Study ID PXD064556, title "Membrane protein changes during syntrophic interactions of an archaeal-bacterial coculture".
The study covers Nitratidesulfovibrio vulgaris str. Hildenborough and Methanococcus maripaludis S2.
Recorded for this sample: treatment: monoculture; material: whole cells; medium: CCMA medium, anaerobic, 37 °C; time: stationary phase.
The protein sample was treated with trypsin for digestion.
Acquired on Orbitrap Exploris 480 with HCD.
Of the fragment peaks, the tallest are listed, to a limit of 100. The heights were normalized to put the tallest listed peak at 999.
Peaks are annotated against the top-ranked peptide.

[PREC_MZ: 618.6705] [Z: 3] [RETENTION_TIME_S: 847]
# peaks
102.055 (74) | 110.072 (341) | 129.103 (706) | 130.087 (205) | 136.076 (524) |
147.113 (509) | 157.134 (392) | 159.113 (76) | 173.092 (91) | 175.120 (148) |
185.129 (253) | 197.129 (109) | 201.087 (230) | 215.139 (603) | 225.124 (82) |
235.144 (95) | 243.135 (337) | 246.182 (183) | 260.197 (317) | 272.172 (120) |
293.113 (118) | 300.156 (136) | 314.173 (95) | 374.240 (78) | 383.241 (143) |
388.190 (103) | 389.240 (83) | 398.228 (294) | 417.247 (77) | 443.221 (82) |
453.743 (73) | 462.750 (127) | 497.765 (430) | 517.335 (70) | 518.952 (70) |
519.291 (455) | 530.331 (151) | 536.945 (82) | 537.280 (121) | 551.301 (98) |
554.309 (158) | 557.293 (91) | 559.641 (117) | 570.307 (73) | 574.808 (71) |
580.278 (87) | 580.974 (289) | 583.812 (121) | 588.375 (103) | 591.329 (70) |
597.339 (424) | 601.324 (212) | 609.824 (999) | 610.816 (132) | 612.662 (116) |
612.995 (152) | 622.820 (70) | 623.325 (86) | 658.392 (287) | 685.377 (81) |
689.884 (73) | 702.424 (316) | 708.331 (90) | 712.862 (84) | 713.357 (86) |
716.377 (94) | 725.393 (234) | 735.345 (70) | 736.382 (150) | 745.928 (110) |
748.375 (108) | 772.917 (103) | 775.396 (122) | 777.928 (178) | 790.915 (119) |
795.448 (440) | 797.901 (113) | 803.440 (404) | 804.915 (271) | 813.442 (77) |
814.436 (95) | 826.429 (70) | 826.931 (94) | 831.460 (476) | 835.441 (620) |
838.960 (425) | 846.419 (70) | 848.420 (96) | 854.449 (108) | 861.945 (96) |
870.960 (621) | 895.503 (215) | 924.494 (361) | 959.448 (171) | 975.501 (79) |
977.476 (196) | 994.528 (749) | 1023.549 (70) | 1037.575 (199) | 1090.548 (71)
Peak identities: imm H 110.072; y1-H2O 129.103; y1-NH3 130.087; y1 147.113; a2 157.134; b2 185.129; y2 246.182; b3 300.156; y3 383.241; y13^3 518.952; y14^3 557.293; y15^3 580.974; precursor-CH4SO^3 597.339; precursor-H2O^3 612.662; precursor-NH3^3 612.995; b11^2 622.820; b11^2 M+1 623.325; b6 716.377; y6 725.393; b13^2 736.382; y13-CH4SO^2 745.928; y13^2 777.928; y14-CH4SO^2 803.440; b14^2 804.915; y14-H2O^2 826.429; y14-NH3^2 826.931; y14^2 835.441; y15-CH4SO^2 838.960; b15^2 854.449; y15^2 870.960; y8 895.503
Plausible peptides:
1) IADLM[Oxidation]RDKGIDQVHVK [secure, 99%]
Mods: oxidation on M5 | Calculated mass: 1852.9829 Da | Precursor mass error: +3.6 ppm | Intensity explained: 39% | Cleavages seen: 10 of 15 | Protein's organism: Methanococcus maripaludis | Measured neutral mass: 1852.990 Da | Residues whose order the peaks leave open: L4-R6, D7-K8, G9-I10, Q12-V13